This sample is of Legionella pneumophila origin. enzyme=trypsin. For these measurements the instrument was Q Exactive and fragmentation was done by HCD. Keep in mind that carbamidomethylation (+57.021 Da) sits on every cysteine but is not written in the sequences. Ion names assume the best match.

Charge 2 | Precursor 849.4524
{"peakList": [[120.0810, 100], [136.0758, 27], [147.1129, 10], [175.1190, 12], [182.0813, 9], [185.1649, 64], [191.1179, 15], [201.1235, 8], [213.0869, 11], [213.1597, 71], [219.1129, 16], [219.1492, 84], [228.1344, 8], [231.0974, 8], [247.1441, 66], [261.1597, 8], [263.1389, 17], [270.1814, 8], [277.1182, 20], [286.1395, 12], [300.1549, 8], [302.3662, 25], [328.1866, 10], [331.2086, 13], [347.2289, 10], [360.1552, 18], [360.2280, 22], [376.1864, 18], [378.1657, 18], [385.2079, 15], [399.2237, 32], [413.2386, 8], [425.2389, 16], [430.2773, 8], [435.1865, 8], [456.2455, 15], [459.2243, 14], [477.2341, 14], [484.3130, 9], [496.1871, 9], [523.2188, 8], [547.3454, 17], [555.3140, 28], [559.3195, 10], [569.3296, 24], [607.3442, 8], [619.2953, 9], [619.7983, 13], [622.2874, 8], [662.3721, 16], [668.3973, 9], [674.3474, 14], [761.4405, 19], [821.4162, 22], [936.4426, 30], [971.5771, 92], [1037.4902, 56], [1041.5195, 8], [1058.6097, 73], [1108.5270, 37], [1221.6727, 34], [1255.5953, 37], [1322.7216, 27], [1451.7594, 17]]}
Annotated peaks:
mz,ion
120.0810,imm F
136.0758,imm Y
147.1129,y1
185.1649,internal-IV-28
201.1235,internal-SI
213.0869,internal-Q[Deamidated]T-18
213.1597,internal-IV
219.1492,a2
231.0974,internal-Q[Deamidated]T
247.1441,b2
277.1182,internal-FQ[Deamidated]
328.1866,internal-IVD
347.2289,y3
360.1552,internal-FQ[Deamidated]T-18
376.1864,b3
378.1657,internal-FQ[Deamidated]T
425.2389,internal-PIVD
459.2243,b4-18
477.2341,b4
547.3454,y5
622.2874,b5-18
662.3721,y6
761.4405,y7
971.5771,y9
1058.6097,y10
1221.6727,y11
1322.7216,y12
1451.7594,y13
Candidate peptides:
1) VFQ[Deamidated]TYSPIVDSITVK (prob. 99%)
PTMs: deamidation on Q3 | Matched intensity: 60% | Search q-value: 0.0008 | Protein's organism: Legionella pneumophila | Precursor neutral mass: 1696.890 Da